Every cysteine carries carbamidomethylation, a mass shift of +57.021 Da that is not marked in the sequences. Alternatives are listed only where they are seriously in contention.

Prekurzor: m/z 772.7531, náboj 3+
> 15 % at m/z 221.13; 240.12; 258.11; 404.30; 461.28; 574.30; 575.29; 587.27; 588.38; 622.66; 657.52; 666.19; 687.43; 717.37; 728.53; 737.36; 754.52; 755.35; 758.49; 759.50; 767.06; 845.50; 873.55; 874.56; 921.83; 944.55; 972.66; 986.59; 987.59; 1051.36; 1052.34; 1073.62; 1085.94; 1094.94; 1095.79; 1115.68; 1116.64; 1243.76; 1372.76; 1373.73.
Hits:
#1 KSSATIEQVEKEIDALLGGAEK (99%)
Modified residues: none
Elemental formula: C99H170N26O37
Precursor mass error: +6.7 ppm
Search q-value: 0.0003
From protein: Uncharacterized protein (Tb05.26K5.220, Q57ZW9)
Residues: 65-86
Observed mass: 2315.237 Da
What each peak is:
y(4)+: 404.30
y(5)+: 461.28
y(6)+: 574.30
y(7)+: 687.43
y(8)+: 758.49
y(9)+: 873.55
y(10)+: 986.59
y(11)+: 1115.68
y(12)+: 1243.76
y(12)++: 622.66
y(13)+: 1372.76
y(17)++: 921.83
y(20)++: 1051.36
y(21)++: 1094.94
b(6)+: 588.38
b(7)+: 717.37
b(8)+: 845.50
b(9)+: 944.55
b(10)+: 1073.62
b(12)++: 666.19
b(21)++ or y(21)-H2O++: 1085.94
parent-H2O+++: 767.06
y(6)+ M+1: 575.29
y(8)+ M+1: 759.50
y(9)+ M+1: 874.56
y(10)+ M+1: 987.59
y(11)+ M+1: 1116.64
y(13)+ M+1: 1373.73

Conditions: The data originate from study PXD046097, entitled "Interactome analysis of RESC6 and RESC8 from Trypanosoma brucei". Organism: Trypanosoma brucei. Sample details: strain: procyclic form 29-13; material: mitochondrial extract; extract: streptavidin pulldown of biotinylated proteins; genotype: RESC6-TurboID, RESC14 RNAi. Proteins were subjected to digestion with trypsin. Mass spectrometer: Orbitrap Fusion Lumos. Fragmentation method: HCD. Fragment tolerance: 0.5 m/z.